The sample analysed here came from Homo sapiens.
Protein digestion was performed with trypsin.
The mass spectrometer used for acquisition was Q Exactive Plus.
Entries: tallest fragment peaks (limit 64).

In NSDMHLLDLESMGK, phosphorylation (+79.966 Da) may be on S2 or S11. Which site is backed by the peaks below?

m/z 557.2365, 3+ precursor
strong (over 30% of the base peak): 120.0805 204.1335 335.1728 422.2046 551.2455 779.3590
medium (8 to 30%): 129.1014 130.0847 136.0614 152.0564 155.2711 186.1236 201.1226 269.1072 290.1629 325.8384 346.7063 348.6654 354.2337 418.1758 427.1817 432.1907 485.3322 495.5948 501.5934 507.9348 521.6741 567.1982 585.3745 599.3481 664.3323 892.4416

Site: S2. Peptide: NS(+79.97)DMHLLDLESMGK. What is seen for y4 at 422.2046, y5 at 551.2455 and y7 at 779.3590 fits S2 and does not fit S11.

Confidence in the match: 0.99
Fragment assignments:
| m/z | ion |
|---|---|
| 129.1014 | y1-H2O |
| 130.0847 | y1-NH3 |
| 186.1236 | y2-H2O |
| 204.1335 | y2 |
| 269.1072 | int(MH) |
| 335.1728 | y3 |
| 422.2046 | y4 |
| 551.2455 | y5 |
| 567.1982 | b5-H3PO4 |
| 664.3323 | y6 |
| 779.3590 | y7 |
| 892.4416 | y8 |